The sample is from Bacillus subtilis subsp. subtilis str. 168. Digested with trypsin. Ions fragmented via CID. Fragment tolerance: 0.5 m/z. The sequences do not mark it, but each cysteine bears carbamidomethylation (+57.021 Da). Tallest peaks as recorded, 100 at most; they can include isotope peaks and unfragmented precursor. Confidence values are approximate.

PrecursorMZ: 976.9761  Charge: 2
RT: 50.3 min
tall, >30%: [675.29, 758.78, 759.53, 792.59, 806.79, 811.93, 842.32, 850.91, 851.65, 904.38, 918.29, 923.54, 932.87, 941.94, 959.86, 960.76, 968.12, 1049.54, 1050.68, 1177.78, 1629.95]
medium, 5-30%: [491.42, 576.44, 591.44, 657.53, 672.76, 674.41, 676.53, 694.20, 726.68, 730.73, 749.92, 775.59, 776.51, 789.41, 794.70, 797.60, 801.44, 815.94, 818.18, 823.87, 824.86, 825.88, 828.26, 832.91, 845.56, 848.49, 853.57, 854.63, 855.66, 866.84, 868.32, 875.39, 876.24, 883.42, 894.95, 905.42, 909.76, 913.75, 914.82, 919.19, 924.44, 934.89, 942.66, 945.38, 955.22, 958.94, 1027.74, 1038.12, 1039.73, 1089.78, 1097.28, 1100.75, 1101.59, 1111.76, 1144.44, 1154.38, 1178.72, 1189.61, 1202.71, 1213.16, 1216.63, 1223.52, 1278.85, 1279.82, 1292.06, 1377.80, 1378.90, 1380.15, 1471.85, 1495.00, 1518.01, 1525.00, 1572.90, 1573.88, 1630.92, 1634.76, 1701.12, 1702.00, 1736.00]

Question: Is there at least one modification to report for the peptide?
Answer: Modifications to report: none.

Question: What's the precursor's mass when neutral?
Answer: Take the m/z, subtract 1.00728, multiply what remains by 2, and you get 1951.938 Da.

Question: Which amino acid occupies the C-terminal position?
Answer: Alanine (A)

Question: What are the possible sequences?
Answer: EIADFVTKPVDEDGIAYA
Conf.: firm

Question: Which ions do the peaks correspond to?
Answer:
576.44: b5
657.53: b6-H2O
675.29: b6
776.51: b7
850.91: b16++
853.57: y8
904.38: b8
905.42: b8 isotope
932.87: b17++
968.12: precursor-H2O++
1049.54: y10
1050.68: y10 isotope
1100.75: b10
1101.59: b10 isotope
1177.78: y11
1178.72: y11 isotope
1278.85: y12
1279.82: y12 isotope
1377.80: y13
1525.00: y14
1629.95: b15
1630.92: b15 isotope

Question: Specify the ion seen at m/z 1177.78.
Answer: What appears at m/z 1177.78 is y11, namely the last 11 residues (KPVDEDGIAYA), charge 1+.

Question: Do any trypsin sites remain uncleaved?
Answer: None present.

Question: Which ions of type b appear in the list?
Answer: b5, b6, b7, b8, b10, b15, b16 and b17.

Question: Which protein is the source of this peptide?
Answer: Putative phosphatase YkrA (ykrA, Q45494), residues 232 to 249.